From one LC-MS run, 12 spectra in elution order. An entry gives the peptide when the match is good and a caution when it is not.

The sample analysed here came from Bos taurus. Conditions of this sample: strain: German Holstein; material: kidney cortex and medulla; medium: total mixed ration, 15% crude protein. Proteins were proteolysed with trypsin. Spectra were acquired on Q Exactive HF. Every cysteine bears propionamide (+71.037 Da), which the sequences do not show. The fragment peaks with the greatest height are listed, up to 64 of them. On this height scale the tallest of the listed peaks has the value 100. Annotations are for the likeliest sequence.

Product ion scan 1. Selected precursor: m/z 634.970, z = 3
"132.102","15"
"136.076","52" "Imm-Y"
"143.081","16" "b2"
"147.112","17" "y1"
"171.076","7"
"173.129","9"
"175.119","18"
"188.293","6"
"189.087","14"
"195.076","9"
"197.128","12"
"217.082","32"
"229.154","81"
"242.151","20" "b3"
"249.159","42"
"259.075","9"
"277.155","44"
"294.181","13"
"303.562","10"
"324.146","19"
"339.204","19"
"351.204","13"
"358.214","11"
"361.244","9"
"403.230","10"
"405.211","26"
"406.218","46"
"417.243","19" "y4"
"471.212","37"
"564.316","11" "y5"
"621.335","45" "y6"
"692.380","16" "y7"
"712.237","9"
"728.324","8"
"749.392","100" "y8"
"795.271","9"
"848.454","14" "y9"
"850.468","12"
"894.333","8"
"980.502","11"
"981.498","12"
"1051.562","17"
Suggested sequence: AAVN(+0.98)GYSSSDTVGAGFAQAK at M+1, highly likely, 90%
Bonds covered: 9 of 19 | Source protein: Heat shock 70 kDa protein 12A (HSPA12A, A0AAA9RXG1) | Organism: Bos taurus

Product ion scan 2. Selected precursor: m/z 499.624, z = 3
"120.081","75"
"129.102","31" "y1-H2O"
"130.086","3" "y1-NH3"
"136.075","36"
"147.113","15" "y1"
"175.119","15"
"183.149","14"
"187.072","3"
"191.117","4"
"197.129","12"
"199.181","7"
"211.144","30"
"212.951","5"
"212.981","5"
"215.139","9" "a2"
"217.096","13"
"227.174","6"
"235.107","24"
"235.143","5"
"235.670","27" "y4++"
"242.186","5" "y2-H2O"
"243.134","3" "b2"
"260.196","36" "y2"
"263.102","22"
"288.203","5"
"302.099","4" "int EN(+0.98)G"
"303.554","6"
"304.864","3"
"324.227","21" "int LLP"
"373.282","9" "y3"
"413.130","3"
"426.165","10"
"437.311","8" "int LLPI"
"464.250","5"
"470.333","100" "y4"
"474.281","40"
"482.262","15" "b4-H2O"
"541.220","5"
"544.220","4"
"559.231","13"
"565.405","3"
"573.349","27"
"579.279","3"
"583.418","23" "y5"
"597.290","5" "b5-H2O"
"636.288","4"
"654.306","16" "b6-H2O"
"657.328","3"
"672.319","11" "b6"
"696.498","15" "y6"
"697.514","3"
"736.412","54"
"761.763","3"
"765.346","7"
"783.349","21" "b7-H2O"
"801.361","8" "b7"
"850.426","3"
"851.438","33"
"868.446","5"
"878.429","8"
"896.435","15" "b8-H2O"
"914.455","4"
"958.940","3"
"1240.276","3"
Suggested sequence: ELKEN(+0.98)GELLPILK, almost certain, 98%
Bonds covered: 8 of 12 | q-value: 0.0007 | Source protein: Glutaredoxin-3 (GLRX3, Q58DA7) | Organism: Bos taurus

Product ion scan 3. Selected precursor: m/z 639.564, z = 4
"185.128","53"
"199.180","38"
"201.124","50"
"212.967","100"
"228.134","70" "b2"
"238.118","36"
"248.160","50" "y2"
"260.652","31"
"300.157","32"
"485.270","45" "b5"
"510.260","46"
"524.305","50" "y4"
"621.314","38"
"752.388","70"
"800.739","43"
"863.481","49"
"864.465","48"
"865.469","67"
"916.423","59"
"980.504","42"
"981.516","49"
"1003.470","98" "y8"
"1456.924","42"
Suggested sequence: INSVAPGTIYSETAFSNYDYLTK at M+1, highly likely, 90%
Bonds covered: 5 of 22 | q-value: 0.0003 | Source protein: Peroxisomal trans-2-enoyl-CoA reductase (PECR, A0AAA9TJG9) | Organism: Bos taurus

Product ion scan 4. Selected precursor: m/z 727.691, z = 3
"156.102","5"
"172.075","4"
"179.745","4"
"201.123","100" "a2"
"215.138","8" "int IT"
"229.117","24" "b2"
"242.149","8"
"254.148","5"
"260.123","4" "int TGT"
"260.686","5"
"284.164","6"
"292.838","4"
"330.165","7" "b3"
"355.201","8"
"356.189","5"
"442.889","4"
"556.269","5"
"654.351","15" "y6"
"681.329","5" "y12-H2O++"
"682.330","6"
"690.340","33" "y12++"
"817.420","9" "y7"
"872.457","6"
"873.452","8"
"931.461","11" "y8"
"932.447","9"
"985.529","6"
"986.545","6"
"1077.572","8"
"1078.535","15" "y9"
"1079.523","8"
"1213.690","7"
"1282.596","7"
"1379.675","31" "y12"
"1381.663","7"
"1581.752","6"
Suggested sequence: DITGTLSNPGFFNYGVE(+14.02)AHK, less likely, 35%; or other, more likely than not, 65%

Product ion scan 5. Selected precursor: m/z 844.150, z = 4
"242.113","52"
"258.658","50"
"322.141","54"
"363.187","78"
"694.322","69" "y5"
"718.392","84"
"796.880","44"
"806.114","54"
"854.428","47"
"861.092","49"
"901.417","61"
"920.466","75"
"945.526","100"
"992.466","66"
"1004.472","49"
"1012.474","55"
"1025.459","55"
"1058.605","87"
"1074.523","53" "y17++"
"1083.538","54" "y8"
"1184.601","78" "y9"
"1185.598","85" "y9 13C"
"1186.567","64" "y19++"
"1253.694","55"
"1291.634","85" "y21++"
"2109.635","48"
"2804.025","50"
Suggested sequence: VAQDM(+15.99)TQPLSHYYINASHN(+0.98)TYLIEDQFR at M+2, less likely, 35%; or VAQDM(+15.99)TQPLSHYYINASHNTYLIEDQFR at M+3, less likely, 25%; or VAQDM(+15.99)TQPLSHYYIN(+0.98)ASHNTYLIEDQFR at M+2, less likely, 20%; or other, less likely, 20%
A deamidated peptide is hard to tell from a heavier isotope of the unmodified one.

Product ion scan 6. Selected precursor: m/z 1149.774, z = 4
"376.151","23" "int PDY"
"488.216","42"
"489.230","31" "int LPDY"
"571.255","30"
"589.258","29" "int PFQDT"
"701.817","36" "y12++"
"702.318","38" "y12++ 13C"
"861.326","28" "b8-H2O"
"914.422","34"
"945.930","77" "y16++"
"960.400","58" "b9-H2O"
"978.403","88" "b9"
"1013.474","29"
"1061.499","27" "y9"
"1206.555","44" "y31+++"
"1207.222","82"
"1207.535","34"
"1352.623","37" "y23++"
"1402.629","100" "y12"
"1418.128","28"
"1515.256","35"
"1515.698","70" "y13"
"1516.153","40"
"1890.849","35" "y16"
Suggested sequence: SESGEEM(+15.99)LVPFQDTPVEVEQNTELPDYLPEDESPTKEQDK at M+1, about even, 60%; or other, about even, 40%

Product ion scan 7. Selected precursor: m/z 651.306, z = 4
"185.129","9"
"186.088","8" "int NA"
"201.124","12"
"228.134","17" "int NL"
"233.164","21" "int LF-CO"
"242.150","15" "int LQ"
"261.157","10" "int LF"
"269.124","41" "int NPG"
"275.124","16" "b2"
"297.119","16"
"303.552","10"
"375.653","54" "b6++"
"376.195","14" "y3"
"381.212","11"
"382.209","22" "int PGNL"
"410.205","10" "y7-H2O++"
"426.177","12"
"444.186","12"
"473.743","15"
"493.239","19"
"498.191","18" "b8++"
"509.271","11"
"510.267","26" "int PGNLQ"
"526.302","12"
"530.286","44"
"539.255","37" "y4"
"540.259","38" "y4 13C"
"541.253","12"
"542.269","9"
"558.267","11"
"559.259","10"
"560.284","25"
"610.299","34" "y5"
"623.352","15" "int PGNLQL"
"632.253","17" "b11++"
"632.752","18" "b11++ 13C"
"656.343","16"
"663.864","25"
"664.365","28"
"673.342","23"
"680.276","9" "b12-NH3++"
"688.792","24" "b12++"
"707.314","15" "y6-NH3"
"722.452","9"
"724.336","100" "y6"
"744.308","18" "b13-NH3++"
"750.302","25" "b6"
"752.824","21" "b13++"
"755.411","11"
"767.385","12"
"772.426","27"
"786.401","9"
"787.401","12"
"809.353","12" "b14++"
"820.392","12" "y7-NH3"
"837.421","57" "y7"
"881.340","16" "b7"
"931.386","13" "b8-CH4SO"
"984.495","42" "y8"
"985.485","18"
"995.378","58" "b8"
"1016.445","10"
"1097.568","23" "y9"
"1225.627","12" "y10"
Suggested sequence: HHVM(+15.99)NDMNPGNLQLFINAYNSR at M+1, almost certain, 98%
Bonds covered: 13 of 21 | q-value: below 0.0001 | Source protein: N-myc downstream regulated 1 (NDRG1, A0A3Q1M9W0) | Organism: Bos taurus

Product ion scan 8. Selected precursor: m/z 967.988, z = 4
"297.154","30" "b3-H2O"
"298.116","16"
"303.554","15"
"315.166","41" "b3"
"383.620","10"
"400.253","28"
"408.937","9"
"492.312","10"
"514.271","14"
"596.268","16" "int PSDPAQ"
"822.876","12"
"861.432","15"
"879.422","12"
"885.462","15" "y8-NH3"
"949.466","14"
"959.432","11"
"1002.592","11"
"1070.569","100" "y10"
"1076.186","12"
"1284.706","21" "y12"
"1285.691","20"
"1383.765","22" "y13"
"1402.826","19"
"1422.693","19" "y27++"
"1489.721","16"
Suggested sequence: VTNLPSDPAQPQADGDDAHEAQLLVTLPAALHYSGVR at M+2, about even, 55%; or other, about even, 45%

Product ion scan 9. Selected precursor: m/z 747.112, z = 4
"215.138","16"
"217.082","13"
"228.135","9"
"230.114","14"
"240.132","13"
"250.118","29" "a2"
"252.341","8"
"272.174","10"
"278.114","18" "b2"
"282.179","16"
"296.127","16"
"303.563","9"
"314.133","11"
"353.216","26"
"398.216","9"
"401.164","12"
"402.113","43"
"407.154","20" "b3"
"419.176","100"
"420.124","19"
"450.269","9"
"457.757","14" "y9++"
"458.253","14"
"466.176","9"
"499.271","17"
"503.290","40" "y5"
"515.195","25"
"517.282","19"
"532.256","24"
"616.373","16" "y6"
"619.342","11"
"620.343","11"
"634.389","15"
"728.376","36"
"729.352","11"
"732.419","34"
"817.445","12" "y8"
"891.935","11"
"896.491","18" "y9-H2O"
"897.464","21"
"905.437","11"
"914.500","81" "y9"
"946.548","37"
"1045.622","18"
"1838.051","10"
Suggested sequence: NYEFM(+15.99)WNPHLGYILTCPSNLGTGLR at M+2, more likely than not, 75%; or NYEFMW(+15.99)NPHLGYILTCPSNLGTGLR at M+2, less likely, 10%; or other, less likely, 15%
The doubt is over which residue is modified.
Source protein: Creatine kinase B-type (CKB, Q5EA61) | Organism: Bos taurus

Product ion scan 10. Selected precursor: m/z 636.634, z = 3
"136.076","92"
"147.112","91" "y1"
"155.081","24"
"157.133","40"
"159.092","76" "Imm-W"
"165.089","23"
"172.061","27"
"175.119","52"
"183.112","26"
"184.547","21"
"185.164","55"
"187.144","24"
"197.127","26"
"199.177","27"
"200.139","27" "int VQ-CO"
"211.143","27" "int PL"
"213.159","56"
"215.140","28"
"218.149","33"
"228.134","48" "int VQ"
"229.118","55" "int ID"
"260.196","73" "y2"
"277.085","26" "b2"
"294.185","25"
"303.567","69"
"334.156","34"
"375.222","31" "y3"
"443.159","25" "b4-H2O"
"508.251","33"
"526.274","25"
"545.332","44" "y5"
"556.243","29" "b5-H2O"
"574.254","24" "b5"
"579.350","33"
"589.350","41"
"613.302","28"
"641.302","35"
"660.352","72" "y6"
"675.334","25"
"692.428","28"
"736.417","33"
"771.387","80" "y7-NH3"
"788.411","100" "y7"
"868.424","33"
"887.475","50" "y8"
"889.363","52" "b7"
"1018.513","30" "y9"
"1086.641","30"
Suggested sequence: EM(+15.99)SPLWEMVQDGIDLK at M+1, almost certain, 98%
Bonds covered: 10 of 15 | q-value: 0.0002 | Source protein: Cysteine desulfurase (NFS1, A5PKG4) | Organism: Bos taurus

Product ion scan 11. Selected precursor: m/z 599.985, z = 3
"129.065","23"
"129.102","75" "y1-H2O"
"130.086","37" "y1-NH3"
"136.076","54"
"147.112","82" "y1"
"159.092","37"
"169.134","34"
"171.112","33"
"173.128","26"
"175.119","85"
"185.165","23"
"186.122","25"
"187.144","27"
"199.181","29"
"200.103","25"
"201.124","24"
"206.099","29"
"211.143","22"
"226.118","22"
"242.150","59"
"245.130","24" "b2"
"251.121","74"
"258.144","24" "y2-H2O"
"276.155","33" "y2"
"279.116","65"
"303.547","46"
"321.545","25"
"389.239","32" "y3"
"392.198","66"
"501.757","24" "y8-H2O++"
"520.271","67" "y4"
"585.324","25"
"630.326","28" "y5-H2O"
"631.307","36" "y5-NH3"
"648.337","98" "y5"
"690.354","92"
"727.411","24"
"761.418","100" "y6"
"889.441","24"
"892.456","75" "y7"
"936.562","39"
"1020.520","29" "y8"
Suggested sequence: MLHLQGPQMLQMLEK at M+1, highly likely, 90%
Bonds covered: 9 of 14 | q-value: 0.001

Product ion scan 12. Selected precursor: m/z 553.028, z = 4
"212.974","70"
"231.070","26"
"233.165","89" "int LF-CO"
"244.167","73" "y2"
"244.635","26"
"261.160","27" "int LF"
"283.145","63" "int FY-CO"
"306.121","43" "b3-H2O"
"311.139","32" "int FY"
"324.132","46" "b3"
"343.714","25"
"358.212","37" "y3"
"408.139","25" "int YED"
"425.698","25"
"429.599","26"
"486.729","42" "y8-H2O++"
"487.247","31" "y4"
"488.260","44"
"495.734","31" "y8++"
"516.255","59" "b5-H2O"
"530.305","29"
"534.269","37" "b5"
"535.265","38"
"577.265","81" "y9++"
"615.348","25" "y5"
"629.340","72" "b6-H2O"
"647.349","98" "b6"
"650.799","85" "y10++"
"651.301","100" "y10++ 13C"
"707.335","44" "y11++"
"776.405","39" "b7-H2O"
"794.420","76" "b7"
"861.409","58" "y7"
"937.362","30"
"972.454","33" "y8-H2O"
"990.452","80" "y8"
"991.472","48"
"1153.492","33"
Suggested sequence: EGHPILFLFYEDMKENPK at M+2, almost certain, 99%
Bonds covered: 12 of 17 | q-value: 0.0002 | Source protein: Sulfotransferase 1B1 (SULT1B1, Q3T0Y3) | Organism: Bos taurus